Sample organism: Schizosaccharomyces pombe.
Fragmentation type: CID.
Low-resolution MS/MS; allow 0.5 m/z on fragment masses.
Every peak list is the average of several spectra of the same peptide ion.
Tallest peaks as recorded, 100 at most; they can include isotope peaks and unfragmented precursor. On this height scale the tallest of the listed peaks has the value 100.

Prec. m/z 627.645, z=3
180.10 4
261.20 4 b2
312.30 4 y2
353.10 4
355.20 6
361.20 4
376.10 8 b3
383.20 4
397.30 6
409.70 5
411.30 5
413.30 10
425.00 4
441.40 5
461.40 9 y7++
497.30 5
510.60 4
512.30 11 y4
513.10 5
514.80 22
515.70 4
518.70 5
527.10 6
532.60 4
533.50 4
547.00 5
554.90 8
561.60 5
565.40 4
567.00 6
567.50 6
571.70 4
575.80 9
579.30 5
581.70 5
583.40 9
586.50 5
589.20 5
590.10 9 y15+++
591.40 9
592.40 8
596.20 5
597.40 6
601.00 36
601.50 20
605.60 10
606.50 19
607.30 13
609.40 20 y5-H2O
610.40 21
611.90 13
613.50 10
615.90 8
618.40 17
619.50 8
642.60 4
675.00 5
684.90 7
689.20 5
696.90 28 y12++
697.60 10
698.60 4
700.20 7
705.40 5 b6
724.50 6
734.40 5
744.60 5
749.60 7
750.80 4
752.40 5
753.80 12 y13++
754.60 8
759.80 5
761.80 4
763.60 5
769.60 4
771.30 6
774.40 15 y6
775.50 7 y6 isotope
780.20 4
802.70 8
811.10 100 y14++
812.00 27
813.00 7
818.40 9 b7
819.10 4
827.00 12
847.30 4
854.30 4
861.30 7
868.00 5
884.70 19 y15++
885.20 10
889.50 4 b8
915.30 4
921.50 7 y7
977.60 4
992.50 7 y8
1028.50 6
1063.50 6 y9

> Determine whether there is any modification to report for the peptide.
Yes. Modification(s): oxidation on M2.

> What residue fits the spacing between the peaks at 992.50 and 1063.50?
The gap comes to 71.00. The residue that fits is alanine (A), residue mass 71.04.

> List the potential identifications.
#1 LM[Oxidation]DISELAAFFDSIHR, secure

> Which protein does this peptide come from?
Rho guanine nucleotide exchange factor scd1 (scd1, P40995), residues 71 to 86.

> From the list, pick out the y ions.
y2, y4, y6, y7, y8, y9, y12, y13, y14 and y15.